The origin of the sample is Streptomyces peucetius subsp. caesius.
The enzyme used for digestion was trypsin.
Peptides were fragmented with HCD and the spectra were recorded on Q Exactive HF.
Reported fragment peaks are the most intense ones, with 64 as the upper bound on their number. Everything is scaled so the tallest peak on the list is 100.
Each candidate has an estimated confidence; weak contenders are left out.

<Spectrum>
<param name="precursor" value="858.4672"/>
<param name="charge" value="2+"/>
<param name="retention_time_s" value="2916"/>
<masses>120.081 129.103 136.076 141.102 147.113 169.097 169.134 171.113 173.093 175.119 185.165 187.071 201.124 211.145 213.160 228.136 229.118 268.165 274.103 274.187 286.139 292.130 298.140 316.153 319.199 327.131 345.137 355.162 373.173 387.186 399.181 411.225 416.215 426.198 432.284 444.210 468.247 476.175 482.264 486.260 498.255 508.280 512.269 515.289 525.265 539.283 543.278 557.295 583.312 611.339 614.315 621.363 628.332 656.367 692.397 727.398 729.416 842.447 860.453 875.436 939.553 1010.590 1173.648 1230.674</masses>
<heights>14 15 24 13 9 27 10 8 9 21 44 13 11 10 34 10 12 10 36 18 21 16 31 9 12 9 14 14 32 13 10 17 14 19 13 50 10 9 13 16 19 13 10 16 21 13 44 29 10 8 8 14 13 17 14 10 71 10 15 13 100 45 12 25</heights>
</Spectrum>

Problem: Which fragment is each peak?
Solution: {"y1 +K": 147.11, "y3 +AT": 319.20, "y4 +I": 432.28, "y7 +PAE": 729.42, "y9 +PL": 939.55, "y10 +A": 1010.59, "y11 +Y": 1173.65, "y12 +G": 1230.67, "b2 +VL": 213.16, "b5 +SDA": 486.26, "b6 +G": 543.28, "y1-H2O": 129.10, "b5-H2O": 468.25, "b6-H2O": 525.27, "a2": 185.17, "SDA internal": 274.10, "AGY internal": 292.13, "PAE internal": 298.14, "LSD internal": 316.15, "LSDA internal": 387.19, "LPAE internal": 411.23, "PAEIA internal": 482.26, "PLPAE internal": 508.28, "PAEIAT internal": 583.31, "PLPAEI internal": 621.36, "immonium Y": 136.08}

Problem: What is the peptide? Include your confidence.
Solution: VLSDAGYAPLPAEIATK, very high